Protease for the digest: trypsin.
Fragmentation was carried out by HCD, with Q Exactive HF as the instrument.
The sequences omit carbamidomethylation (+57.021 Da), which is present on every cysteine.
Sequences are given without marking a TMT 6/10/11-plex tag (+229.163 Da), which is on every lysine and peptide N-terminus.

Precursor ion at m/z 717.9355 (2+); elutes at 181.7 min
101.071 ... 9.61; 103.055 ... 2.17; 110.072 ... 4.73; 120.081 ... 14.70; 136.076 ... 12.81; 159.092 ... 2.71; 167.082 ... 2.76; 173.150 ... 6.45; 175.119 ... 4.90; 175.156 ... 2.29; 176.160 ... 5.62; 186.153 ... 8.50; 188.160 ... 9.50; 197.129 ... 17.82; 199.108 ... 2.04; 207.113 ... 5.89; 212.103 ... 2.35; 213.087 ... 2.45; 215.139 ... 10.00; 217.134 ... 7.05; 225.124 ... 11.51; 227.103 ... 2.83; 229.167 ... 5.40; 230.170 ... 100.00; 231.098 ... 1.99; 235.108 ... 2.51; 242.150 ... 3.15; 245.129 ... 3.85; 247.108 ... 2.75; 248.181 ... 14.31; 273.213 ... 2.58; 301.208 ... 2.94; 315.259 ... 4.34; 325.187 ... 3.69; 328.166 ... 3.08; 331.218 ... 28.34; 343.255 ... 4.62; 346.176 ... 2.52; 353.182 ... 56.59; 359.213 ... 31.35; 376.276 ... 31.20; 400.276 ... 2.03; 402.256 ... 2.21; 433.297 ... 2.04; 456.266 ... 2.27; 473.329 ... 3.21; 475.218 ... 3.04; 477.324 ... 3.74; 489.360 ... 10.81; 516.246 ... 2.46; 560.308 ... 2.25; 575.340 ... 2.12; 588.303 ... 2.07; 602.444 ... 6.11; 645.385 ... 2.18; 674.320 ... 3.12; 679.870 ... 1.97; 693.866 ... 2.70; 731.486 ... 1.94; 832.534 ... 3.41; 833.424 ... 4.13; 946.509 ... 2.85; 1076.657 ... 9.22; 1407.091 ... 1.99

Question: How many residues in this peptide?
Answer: The peptide is 8 residues long.

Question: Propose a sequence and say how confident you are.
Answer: {"EPFTELLK": "firm, 99%"}

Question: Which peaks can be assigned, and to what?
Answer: 120.081 immonium F, 230.170 whole tag, 328.166 PFT-H2O internal, 331.218 a(1), 346.176 PFT internal, 359.213 b(1), 376.276 y(1), 456.266 b(2), 475.218 PFTE internal, 489.360 y(2), 575.340 a(3), 588.303 PFTEL internal, 602.444 y(3), 731.486 y(4), 832.534 y(5), 833.424 b(5), 946.509 b(6), 1076.657 y(7)